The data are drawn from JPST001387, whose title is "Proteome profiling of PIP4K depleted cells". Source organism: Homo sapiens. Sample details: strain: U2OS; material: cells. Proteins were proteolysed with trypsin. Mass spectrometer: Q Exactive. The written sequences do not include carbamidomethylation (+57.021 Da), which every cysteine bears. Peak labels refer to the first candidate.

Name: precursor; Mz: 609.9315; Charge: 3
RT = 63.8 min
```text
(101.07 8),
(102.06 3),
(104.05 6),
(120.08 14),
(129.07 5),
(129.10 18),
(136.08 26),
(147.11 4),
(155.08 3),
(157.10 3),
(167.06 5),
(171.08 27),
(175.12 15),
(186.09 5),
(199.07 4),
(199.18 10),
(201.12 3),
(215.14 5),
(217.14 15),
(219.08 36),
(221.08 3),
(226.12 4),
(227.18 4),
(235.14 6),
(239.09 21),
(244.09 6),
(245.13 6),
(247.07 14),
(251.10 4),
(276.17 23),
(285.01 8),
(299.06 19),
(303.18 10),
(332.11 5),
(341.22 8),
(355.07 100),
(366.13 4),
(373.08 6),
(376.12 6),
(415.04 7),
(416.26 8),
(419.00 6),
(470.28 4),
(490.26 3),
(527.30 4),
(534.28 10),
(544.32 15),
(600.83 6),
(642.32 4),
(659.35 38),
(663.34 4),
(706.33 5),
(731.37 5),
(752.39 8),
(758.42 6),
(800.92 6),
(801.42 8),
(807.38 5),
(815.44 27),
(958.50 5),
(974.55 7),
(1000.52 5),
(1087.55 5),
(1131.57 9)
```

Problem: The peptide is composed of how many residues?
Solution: It contains 16 residues.

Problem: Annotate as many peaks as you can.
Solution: 175.12 y1 +R, 303.18 y2 +Q, 416.26 y3 +L, 544.32 y4 +Q, 659.35 y5 +D, 758.42 y6 +V, 815.44 y7 +G, 1000.52 y9 +GQ, 1087.55 y10 +S, 247.07 b2 +DM, 376.12 b3 +E, 527.30 y4-NH3, 642.32 y5-NH3, 219.08 a2, 332.11 internal ESD, 366.13 internal SDY, 101.07 immonium Q, 102.06 immonium E, 104.05 immonium M, 136.08 immonium Y

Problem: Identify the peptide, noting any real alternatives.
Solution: {"DMESDYSGQGVDQLQR": 0.99}